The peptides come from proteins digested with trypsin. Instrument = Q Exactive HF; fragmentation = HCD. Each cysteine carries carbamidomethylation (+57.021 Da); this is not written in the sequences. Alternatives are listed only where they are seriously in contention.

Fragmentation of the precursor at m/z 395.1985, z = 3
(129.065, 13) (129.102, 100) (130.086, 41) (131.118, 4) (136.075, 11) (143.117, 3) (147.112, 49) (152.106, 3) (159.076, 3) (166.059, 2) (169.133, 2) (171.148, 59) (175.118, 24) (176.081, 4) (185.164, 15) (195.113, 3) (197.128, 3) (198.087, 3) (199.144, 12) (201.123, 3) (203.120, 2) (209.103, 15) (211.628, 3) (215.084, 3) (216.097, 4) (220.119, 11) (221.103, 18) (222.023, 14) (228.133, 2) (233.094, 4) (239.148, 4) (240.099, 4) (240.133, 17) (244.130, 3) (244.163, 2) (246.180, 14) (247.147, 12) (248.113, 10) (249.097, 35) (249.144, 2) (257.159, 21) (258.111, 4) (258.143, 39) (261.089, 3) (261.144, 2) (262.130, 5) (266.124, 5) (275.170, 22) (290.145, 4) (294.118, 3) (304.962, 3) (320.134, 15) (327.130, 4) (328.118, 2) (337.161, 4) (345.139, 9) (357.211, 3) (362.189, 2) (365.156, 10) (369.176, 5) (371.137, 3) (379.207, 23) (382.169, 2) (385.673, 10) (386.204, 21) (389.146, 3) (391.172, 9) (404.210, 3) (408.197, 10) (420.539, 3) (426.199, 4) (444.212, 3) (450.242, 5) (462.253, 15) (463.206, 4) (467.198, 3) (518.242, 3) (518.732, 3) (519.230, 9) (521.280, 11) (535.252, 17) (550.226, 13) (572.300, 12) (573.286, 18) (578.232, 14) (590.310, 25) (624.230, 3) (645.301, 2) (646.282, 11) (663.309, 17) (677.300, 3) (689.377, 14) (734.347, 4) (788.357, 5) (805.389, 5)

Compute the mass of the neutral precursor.
1182.574 Da, calculated as (m/z − 1.00728) × 3.

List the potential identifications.
* LQHAAQMEQK 0.99

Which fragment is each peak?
{"129.102": "y1-H2O+", "130.086": "y1-NH3+", "147.112": "y1+", "257.159": "y2-H2O+", "258.143": "y2-NH3+", "261.144": "b5++", "275.170": "y2+", "337.161": "internal QHA", "371.137": "internal QME-H2O", "379.207": "b3+", "386.204": "y3-H2O+", "389.146": "internal QME", "404.210": "y3+", "408.197": "internal QHAA", "450.242": "b4+", "463.206": "y8-NH3++", "521.280": "b5+", "535.252": "y4+", "645.301": "y5-H2O+", "646.282": "y5-NH3+", "663.309": "y5+", "734.347": "y6+", "788.357": "y7-NH3+", "805.389": "y7+"}

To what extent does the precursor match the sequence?
Expected m/z 395.2011; deviation -6.6 ppm.